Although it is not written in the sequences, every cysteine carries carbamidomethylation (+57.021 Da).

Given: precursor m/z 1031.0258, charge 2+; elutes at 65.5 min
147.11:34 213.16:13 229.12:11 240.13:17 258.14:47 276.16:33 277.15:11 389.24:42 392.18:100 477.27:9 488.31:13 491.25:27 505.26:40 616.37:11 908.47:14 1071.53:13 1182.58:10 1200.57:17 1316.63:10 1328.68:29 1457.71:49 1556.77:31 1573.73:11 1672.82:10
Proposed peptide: LDYLVEKEYYEGAVIEK
Assignment confidence: almost certain
Alternatives: n/a
Modified residues: none; Formula: C96H145N19O31; Monoisotopic mass: 2060.0354 Da; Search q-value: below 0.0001; Observed mass: 2060.037 Da; Residues whose order the peaks leave open: L1-D2, G12-A13
Labelled peaks:
* 147.11 = y1
* 276.16 = y2
* 389.24 = y3
* 488.31 = y4
* 616.37 = y6
* 908.47 = y8
* 1071.53 = y9
* 1200.57 = y10
* 1328.68 = y11
* 1457.71 = y12
* 1556.77 = y13
* 229.12 = b2
* 392.18 = b3
* 505.26 = b4
* 1316.63 = b10
* 1573.73 = b13
* 1672.82 = b14
* 258.14 = y2-H2O
* 1182.58 = y10-H2O
* 213.16 = int. LV
* 277.15 = int. YL
* 491.25 = int. DYLV

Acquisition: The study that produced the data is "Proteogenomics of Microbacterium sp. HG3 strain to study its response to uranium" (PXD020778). Species sampled: Microbacterium sp. Conditions of this sample: strain: HG3. Enzyme: trypsin. The mass spectrometer used for acquisition was Q Exactive HF.